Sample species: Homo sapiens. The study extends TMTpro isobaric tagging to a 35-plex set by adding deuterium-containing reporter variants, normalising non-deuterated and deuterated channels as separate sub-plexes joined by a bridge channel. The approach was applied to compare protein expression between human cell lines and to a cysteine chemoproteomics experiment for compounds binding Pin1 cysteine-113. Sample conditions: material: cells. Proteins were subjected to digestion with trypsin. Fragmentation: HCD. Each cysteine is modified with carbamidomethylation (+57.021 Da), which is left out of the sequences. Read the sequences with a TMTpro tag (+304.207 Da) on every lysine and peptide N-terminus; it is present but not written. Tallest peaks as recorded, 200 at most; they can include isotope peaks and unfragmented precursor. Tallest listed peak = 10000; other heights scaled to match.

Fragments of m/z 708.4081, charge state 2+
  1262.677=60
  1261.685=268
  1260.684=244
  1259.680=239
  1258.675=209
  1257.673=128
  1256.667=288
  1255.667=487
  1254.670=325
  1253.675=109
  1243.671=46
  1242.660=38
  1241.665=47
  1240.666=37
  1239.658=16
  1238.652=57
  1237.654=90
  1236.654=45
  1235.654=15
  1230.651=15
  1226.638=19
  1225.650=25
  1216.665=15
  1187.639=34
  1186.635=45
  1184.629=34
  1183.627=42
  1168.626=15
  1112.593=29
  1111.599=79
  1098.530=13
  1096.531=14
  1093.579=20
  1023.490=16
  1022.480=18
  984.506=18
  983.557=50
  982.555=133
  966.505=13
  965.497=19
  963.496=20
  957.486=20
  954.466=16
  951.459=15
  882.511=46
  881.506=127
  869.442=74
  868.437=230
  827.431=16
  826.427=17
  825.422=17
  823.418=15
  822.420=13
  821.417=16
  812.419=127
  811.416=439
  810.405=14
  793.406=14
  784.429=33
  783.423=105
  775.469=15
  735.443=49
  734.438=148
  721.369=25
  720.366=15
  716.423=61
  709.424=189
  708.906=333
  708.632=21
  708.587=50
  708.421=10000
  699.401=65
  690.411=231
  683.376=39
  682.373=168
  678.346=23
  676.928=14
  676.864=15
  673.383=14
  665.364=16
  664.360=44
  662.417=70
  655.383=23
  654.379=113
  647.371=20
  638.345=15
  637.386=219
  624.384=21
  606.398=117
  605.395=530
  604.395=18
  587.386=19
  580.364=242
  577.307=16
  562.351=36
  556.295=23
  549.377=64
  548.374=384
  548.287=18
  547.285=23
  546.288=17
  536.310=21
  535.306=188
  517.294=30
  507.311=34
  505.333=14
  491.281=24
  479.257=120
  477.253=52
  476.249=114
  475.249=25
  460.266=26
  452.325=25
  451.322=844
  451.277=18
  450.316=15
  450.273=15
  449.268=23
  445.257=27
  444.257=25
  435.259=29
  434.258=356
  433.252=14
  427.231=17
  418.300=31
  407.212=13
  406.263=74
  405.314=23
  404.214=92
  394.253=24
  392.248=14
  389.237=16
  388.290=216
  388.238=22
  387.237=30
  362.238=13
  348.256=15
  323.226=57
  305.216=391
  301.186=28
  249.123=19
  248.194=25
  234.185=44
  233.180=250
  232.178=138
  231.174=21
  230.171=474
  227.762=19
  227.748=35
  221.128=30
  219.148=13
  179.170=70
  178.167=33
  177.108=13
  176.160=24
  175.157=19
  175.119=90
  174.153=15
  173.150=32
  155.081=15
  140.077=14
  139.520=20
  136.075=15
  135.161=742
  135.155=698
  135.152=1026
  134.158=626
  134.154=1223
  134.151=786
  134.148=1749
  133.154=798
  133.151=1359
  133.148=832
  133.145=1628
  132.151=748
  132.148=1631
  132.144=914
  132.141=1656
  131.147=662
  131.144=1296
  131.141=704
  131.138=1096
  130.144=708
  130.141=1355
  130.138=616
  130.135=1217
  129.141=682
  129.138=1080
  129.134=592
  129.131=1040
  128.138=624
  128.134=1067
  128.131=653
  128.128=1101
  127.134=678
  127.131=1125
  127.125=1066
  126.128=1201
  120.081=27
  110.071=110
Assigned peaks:
451.322,y1
548.374,y2
605.395,y3
734.438,y4
881.506,y5
982.555,y6
434.258,b1
535.306,b2
682.373,b3
811.416,b4
868.437,b5
965.497,b6
587.386,y3-H2O
716.423,y4-H2O
517.294,b2-H2O
664.360,b3-H2O
793.406,b4-H2O
406.263,a1
507.311,a2
654.379,a3
783.423,a4
699.401,prec-H2O++
120.081,Imm-F
305.216,cleaved tag
126.128,reporter ion
127.125,reporter ion
127.131,reporter ion
127.134,reporter ion
128.128,reporter ion
128.131,reporter ion
128.134,reporter ion
128.138,reporter ion
129.131,reporter ion
129.134,reporter ion
129.138,reporter ion
129.141,reporter ion
130.135,reporter ion
130.138,reporter ion
130.141,reporter ion
130.144,reporter ion
131.138,reporter ion
131.141,reporter ion
131.144,reporter ion
131.147,reporter ion
132.141,reporter ion
132.144,reporter ion
132.148,reporter ion
132.151,reporter ion
133.145,reporter ion
133.148,reporter ion
133.151,reporter ion
133.154,reporter ion
134.148,reporter ion
134.151,reporter ion
134.154,reporter ion
134.158,reporter ion
135.152,reporter ion
135.155,reporter ion
135.161,reporter ion
435.259,b1 isotope
452.325,y1 isotope
536.310,b2 isotope
549.377,y2 isotope
606.398,y3 isotope
655.383,a3 isotope
665.364,b3-H2O isotope
683.376,b3 isotope
735.443,y4 isotope
784.429,a4 isotope
812.419,b4 isotope
869.442,b5 isotope
882.511,y5 isotope
966.505,b6 isotope
983.557,y6 isotope
Peptide call: ETFEGPK
Posterior probability: 0.99
Monoisotopic mass: 1414.7953 Da
Error: +4.5 ppm
Bond coverage: 6 of 6
Measured neutral mass: 1414.802 Da
Residues whose order the peaks leave open: none